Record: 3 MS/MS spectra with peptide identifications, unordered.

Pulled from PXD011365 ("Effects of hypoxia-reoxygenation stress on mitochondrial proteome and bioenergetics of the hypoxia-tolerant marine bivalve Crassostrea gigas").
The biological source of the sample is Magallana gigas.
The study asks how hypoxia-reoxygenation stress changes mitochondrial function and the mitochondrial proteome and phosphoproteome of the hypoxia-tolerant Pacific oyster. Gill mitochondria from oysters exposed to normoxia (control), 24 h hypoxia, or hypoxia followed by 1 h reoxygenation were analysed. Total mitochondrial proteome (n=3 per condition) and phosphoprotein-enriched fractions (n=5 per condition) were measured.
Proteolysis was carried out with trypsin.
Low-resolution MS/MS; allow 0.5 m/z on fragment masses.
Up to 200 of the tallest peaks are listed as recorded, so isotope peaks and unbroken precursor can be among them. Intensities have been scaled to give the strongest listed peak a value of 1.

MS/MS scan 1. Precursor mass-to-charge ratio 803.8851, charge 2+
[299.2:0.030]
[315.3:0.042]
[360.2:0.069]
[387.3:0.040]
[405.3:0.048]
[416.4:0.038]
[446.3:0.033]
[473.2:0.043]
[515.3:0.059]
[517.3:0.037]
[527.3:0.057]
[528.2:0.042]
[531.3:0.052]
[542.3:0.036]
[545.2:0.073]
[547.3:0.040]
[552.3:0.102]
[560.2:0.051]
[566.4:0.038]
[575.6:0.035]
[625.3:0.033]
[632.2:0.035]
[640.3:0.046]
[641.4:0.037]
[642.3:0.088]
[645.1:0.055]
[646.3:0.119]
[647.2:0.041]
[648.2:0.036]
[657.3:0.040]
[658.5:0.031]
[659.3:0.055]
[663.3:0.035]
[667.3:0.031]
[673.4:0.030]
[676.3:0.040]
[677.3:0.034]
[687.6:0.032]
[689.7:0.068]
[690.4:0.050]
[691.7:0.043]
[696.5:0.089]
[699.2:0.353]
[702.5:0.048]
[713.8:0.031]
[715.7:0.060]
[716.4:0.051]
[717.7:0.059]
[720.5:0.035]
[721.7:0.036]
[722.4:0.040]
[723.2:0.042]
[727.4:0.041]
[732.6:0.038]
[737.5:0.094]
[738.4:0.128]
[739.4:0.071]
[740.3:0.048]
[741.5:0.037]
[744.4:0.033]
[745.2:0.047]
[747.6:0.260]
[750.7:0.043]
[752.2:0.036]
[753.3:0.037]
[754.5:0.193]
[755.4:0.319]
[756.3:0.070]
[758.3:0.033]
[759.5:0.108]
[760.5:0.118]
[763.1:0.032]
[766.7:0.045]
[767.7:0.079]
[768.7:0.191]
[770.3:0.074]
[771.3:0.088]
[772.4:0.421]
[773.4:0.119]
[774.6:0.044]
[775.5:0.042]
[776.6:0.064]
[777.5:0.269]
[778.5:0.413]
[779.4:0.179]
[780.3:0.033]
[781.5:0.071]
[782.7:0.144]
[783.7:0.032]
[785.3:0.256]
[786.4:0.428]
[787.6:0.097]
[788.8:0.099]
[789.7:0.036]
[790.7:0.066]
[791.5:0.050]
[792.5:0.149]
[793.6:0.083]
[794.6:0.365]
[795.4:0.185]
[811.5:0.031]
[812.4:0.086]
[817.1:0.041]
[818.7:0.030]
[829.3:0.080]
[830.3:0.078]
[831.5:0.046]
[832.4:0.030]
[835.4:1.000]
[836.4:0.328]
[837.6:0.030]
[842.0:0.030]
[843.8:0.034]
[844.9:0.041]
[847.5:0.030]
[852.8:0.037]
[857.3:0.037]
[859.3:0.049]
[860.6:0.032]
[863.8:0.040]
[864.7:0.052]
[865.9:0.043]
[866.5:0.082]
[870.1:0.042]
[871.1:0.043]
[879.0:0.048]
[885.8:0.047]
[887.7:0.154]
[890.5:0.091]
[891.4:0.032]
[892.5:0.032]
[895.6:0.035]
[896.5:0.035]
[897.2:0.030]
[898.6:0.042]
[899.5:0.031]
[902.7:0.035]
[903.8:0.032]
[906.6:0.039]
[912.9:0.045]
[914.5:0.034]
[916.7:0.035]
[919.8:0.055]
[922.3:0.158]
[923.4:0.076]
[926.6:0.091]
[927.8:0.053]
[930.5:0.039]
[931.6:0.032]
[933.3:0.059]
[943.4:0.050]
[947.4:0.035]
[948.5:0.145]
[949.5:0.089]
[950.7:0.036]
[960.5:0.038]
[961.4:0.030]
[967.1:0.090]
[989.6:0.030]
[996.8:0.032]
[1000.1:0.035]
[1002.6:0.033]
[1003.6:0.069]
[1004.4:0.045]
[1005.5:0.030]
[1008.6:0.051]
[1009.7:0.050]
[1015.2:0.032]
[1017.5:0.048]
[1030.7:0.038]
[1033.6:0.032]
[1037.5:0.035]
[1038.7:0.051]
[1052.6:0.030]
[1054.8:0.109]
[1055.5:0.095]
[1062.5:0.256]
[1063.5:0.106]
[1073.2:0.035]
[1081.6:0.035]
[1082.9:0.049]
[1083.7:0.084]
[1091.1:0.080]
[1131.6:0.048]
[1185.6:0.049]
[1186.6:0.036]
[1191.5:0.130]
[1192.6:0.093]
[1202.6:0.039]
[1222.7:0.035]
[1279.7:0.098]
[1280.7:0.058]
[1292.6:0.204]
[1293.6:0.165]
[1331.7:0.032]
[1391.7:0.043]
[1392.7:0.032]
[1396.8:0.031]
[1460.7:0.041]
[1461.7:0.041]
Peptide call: TNVTENLGPEFEEK
Match probability: 0.99
Monoisotopic mass: 1605.7522 Da
Matched intensity: 36%
Fragment matches: 835.4 (y7), 772.4 (b7), 778.5 (y6), 794.6 (parent-H2O++), 836.4 (y7 iso1), 755.4 (b7-NH3), 1062.5 (y9), 1292.6 (y11), 779.4 (y6 iso1), 1293.6 (y11 iso1), 948.5 (y8), 1191.5 (y10), 773.4 (b7 iso1), 1063.5 (y9 iso1), 552.3 (y4), 1055.5 (b10), 1192.6 (y10 iso1), 926.6 (b9), 949.5 (y8 iso1), 696.5 (y12++), 642.3 (b6-NH3), 812.4 (b8-NH3), 829.3 (b8), 545.2 (b5), 756.3 (b7-NH3 iso1), 527.3 (b5-H2O), 659.3 (b6), 1185.6 (b11-NH3), 405.3 (y3), 1391.7 (y12), 1460.7 (b13), 1461.7 (b13 iso1), 387.3 (y3-H2O), 1202.6 (b11), 1186.6 (b11-NH3 iso1), 1037.5 (b10-H2O), 1331.7 (b12), 1392.7 (y12 iso1), 811.5 (b8-H2O)

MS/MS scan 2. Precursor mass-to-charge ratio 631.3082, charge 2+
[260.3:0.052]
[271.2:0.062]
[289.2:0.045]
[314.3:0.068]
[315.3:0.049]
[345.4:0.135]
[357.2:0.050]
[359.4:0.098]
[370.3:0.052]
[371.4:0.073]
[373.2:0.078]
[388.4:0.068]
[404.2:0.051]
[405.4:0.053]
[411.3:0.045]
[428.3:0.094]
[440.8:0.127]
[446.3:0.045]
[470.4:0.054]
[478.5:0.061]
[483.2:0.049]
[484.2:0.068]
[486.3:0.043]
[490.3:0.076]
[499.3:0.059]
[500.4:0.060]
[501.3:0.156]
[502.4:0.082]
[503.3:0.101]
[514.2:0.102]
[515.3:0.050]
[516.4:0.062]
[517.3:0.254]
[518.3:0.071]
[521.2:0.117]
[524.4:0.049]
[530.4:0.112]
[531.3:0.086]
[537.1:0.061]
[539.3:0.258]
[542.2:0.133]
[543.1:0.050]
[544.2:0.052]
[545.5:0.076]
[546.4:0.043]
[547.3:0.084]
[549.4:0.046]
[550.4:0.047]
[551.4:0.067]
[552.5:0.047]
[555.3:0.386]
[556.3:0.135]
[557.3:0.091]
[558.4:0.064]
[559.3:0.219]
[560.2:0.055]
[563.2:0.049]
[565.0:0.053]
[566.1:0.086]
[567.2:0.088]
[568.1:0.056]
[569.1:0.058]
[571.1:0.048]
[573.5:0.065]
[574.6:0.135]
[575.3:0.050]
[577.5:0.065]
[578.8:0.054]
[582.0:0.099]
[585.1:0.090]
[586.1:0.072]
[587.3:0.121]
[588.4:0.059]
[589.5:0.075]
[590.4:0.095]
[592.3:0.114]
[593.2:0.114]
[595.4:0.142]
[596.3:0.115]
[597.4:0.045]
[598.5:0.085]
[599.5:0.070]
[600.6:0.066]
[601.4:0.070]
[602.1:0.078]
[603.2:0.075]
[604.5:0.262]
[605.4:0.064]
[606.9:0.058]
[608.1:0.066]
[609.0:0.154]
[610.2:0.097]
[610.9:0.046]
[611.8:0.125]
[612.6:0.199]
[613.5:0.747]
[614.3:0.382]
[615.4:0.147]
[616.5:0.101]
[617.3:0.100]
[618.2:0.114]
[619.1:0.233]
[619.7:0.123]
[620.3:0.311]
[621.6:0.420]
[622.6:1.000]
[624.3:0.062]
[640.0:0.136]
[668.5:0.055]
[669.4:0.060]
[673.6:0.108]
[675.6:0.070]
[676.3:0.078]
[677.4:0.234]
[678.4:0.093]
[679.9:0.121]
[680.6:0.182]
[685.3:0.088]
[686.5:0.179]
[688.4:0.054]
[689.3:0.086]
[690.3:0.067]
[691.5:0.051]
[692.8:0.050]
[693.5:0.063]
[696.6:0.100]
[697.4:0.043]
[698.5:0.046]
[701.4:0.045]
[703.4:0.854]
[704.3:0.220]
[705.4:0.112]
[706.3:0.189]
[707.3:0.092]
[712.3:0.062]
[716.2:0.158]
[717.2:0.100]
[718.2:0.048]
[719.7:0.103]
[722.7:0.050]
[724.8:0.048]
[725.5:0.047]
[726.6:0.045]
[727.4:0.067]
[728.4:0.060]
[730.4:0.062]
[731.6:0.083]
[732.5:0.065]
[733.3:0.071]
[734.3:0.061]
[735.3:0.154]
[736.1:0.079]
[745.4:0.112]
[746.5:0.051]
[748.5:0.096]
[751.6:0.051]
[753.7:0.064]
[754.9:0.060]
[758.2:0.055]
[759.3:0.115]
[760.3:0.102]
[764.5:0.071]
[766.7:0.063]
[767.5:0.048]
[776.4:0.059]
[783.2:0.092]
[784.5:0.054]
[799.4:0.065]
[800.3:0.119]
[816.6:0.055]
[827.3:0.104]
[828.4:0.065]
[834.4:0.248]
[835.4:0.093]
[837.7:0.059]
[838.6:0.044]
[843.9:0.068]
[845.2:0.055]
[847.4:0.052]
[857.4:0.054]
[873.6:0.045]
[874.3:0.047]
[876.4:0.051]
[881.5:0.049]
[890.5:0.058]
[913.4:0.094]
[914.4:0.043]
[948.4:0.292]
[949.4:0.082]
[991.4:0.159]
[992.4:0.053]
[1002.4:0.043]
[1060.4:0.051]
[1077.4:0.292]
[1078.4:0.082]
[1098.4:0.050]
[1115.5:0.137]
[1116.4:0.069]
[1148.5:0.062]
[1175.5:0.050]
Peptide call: IAENMADEQIK
Match probability: 0.99
Monoisotopic mass: 1260.6020 Da
Matched intensity: 24%
Fragment matches: 622.6 (parent-H2O++), 703.4 (y6), 1077.4 (y9), 948.4 (y8), 539.3 (y9++), 517.3 (y4), 834.4 (y7), 704.3 (y6 iso1), 559.3 (b5), 1115.5 (b10), 542.2 (b5-NH3), 745.4 (b7), 428.3 (b4), 835.4 (y7 iso1), 685.3 (y6-H2O), 949.4 (y8 iso1), 1078.4 (y9 iso1), 518.3 (y4 iso1), 1116.4 (b10 iso1), 1148.5 (y10), 499.3 (y4-H2O), 560.2 (b5 iso1), 260.3 (y2), 746.5 (b7 iso1), 543.1 (b5-NH3 iso1), 874.3 (b8), 1002.4 (b9)

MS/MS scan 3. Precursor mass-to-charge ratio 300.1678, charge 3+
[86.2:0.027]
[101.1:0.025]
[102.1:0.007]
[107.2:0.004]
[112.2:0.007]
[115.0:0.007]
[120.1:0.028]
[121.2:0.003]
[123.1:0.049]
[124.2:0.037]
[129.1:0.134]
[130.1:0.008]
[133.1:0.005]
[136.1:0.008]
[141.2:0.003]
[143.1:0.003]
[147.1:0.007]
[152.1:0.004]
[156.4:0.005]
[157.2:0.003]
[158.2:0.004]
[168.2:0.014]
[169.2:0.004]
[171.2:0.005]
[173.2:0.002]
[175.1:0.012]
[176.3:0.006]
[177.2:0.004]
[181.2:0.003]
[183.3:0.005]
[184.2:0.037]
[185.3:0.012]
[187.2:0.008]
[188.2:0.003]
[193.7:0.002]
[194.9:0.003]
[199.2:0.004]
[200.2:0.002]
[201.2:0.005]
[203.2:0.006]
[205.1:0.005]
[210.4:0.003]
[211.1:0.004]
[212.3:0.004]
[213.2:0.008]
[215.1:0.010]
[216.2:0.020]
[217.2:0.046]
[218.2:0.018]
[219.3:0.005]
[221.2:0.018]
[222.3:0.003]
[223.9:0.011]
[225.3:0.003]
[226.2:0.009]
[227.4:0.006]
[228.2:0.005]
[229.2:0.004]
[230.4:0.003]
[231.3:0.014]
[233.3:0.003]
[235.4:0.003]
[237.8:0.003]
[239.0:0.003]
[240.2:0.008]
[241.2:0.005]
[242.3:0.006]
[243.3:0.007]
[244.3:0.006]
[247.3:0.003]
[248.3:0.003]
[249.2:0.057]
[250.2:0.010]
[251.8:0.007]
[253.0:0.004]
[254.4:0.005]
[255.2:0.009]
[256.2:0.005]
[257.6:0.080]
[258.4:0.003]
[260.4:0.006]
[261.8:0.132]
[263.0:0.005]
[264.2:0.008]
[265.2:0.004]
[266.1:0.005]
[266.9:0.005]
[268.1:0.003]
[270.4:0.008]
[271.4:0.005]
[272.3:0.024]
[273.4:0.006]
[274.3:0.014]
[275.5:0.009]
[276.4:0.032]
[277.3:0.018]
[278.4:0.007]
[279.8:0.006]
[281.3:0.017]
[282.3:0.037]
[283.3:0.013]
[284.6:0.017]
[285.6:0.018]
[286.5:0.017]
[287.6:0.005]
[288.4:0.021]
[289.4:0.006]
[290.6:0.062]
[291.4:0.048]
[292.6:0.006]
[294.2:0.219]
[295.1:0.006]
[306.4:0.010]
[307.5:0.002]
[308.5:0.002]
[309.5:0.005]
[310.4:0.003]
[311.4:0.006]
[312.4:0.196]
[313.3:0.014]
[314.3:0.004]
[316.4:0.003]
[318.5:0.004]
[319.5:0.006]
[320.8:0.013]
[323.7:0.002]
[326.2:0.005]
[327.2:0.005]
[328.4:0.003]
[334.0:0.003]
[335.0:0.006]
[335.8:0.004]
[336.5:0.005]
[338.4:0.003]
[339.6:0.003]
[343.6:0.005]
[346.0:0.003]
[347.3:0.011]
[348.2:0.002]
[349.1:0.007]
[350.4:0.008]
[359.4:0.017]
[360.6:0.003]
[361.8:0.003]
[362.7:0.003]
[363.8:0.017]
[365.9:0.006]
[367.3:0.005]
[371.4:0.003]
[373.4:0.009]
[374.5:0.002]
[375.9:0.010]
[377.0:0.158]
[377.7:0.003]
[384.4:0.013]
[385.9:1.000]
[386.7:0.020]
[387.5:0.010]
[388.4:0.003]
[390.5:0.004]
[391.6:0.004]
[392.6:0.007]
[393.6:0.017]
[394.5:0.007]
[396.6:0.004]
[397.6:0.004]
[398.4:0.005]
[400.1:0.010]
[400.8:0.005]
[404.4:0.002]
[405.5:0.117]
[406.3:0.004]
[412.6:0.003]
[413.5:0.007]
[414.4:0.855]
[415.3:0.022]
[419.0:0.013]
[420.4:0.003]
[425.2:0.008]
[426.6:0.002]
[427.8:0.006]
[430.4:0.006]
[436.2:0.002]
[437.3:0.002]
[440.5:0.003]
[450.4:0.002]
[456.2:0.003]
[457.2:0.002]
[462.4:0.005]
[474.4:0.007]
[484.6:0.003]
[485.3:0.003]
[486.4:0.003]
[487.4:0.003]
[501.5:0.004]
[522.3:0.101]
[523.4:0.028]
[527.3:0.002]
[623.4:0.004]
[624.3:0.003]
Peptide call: AGFTPLHR
Match probability: 0.99
Monoisotopic mass: 897.4821 Da
Matched intensity: 62%
Fragment matches: 385.9 (y6++), 414.4 (y7++), 312.4 (y5++ or y2), 377.0 (y6-H2O++ or b4), 129.1 (b2), 261.8 (y4++), 405.5 (y7-H2O++), 522.3 (y4), 257.6 (y6+++), 523.4 (y4 iso1), 120.1 (immonium F), 86.2 (immonium L/I), 101.1 (a2)